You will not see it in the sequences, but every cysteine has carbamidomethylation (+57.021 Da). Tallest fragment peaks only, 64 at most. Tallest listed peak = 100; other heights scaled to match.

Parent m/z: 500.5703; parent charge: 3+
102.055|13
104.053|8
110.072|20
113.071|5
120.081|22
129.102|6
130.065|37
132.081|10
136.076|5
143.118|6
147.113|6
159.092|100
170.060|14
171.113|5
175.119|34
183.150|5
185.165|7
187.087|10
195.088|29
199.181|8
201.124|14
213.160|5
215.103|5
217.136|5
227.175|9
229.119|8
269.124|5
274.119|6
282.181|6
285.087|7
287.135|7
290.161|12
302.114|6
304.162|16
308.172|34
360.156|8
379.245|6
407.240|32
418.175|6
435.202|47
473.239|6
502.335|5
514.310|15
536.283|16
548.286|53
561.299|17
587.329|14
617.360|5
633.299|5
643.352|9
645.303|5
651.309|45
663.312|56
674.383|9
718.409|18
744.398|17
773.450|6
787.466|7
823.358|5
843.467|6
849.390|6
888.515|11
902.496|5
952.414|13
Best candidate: HGIVEDWDLMER
How sure: near certain
Modifications: none
Calculated monoisotopic mass: 1498.6875 Da
Error: +1.1 ppm
Share of listed intensity explained: 66%
Bonds covered: 10 of 11
Neutral mass: 1498.689 Da
Residues whose order the peaks leave open: H1-G2
Fragment assignments:
159.092,imm. W
663.312,y5
548.286,y4
435.202,y3
651.309,b6
175.119,y1
308.172,b3
407.240,b4
195.088,b2
110.072,imm. H
304.162,y2
536.283,b5
201.124,int VE-CO
102.055,imm. E
952.414,b8
290.161,b3-H2O
360.156,int DLM
229.119,int VE
104.053,imm. M
287.135,y2-NH3
185.165,int IV-CO
849.390,y6
302.114,int DW
143.118,int GI-CO
274.119,int DW-CO
418.175,y3-NH3
379.245,a4
171.113,int GI
645.303,y5-H2O
633.299,b6-H2O
213.160,int IV

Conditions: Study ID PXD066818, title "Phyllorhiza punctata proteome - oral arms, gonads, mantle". Recorded for this sample: organism: Phyllorhiza punctata; material: oral arms; setting: aquarium-maintained adults. Peptides were produced with trypsin as the protease. The data come from Q Exactive HF.